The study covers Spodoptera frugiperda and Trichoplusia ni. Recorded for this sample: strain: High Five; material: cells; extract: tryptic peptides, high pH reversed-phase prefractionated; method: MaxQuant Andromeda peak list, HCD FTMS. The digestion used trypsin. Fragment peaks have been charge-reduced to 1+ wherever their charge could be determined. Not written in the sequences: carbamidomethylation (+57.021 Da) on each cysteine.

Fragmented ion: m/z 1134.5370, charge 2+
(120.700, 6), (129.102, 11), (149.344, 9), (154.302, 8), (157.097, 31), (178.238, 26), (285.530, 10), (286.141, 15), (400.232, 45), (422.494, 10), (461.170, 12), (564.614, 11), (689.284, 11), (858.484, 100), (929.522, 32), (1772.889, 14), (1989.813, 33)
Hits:
1) GVEFPM[Oxidation]TDLDAM[Oxidation]APIFTPQR [0.90]
PTMs: oxidation on M6 and oxidation on M12 | Molecular formula: C100H154N24O32S2 | Share of listed intensity explained: 67% | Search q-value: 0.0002 | Measured neutral mass: 2267.059 Da
Fragment matches:
y7	858.484
y3	400.232
y8	929.522
b2	157.097
b3	286.141
int PM[Oxidation]TD	461.170
a2	129.102
int PM[Oxidation]TDLD	689.284